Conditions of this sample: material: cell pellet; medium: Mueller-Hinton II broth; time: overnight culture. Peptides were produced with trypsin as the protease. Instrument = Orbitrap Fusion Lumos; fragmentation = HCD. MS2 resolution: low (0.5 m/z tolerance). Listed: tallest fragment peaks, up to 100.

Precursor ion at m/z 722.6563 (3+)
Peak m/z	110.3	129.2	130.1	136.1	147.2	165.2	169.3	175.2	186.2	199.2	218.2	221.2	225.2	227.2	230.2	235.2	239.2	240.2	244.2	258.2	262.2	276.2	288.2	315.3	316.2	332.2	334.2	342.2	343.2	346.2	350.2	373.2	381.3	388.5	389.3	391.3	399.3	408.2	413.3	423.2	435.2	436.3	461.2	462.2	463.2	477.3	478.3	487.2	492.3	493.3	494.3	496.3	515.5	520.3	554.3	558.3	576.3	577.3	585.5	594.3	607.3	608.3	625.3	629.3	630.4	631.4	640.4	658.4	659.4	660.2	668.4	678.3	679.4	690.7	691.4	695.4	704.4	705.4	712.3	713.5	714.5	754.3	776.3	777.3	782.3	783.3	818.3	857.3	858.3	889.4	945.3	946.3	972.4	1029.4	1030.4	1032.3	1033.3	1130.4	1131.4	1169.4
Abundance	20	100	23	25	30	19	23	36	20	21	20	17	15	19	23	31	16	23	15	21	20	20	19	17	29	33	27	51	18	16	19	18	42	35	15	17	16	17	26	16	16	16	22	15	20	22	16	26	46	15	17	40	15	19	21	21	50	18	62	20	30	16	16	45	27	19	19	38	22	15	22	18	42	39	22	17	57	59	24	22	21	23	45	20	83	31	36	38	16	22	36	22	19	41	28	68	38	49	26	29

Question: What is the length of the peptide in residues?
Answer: Length: 19 residues.

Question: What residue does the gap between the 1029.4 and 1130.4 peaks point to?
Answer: They sit 101.0 apart, and that matches threonine (T) (residue mass 101.0).

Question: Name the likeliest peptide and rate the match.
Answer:
1. KQSVDAM[+15.9949]LM[+15.9949]TGDSYDC[+57.0215]GKK - 99%

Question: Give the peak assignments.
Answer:
m/z 129.2: b2 2+
m/z 136.1: Y immonium
m/z 147.2: y1
m/z 258.2: y2-NH3
m/z 315.3: b6 2+
m/z 316.2: a3
m/z 332.2: y3
m/z 492.3: y4
m/z 493.3: y4 iso1
m/z 515.5: y9 2+
m/z 558.3: b5
m/z 607.3: y5
m/z 629.3: b6
m/z 776.3: b7
m/z 777.3: b7 iso1
m/z 857.3: y7
m/z 858.3: y7 iso1
m/z 889.4: b8
m/z 972.4: y8
m/z 1029.4: y9
m/z 1030.4: y9 iso1
m/z 1130.4: y10
m/z 1131.4: y10 iso1

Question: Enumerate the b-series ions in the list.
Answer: b2, b5, b6, b7 and b8.

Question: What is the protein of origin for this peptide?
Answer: UTP--glucose-1-phosphate uridylyltransferase (galF, P0AAB7), residues 248 to 266.

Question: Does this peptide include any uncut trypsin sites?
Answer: Yes; the enzyme missed 2, after K1 and K18.

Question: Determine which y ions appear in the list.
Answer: y1, y3, y4, y5, y7, y8, y9 and y10.